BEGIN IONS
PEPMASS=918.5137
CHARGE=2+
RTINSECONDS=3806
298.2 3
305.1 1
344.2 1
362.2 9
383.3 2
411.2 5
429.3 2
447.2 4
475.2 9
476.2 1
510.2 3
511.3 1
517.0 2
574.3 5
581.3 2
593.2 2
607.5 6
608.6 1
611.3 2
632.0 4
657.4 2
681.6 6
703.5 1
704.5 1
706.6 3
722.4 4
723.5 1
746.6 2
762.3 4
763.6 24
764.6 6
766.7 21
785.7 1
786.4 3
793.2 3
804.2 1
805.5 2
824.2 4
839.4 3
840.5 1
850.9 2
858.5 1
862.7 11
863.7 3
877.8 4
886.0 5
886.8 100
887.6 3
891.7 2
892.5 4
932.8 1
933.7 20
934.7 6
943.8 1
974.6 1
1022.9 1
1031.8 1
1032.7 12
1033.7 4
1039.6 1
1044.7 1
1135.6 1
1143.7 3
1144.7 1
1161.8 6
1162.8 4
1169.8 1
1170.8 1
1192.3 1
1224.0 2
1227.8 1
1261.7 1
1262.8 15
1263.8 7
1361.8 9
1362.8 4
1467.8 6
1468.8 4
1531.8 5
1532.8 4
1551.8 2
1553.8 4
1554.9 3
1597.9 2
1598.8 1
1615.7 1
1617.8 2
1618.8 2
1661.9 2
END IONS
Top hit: (+42.01)-M(+15.99)DGIVTEVAVGVK(+304.21)R 0.99
Modifications: acetylation on the N-terminus, oxidation on M1 and an iTRAQ 8-plex tag on K13; Formula: C72[13C]7H138N21[15N]O25S; Calculated monoisotopic mass: 1835.0129 Da; Error: -0.1 ppm; Bond coverage: 12 of 13; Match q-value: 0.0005; Observed mass: 1835.013 Da; Order not shown by the fragments: K13-R14
Fragment ions: 362.2 = b3+, 447.2 = a4+, 475.2 = b4+, 476.2 = b4+ isotope, 574.3 = b5+, 607.5 = y2+, 608.6 = y2+ isotope, 632.0 = y9++, 681.6 = y10++, 706.6 = y3+, 763.6 = y4+, 764.6 = y4+ isotope, 766.7 = y12++, 786.4 = b7-H2O+, 824.2 = y13++, 862.7 = y5+, 863.7 = y5+ isotope, 933.7 = y6+, 934.7 = y6+ isotope, 1032.7 = y7+, 1033.7 = y7+ isotope, 1143.7 = y8-H2O+, 1161.8 = y8+, 1162.8 = y8+ isotope, 1262.8 = y9+, 1263.8 = y9+ isotope, 1361.8 = y10+, 1362.8 = y10+ isotope

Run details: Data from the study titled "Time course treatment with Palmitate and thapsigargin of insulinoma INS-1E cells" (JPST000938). The sample derives from Rattus rattus. Conditions of this sample: material: INS-1E insulinoma cells; strain: INS-1E. Digestion enzyme: trypsin. Run on LTQ Orbitrap Velos, fragmented with CID. MS2 resolution: low (0.5 m/z tolerance).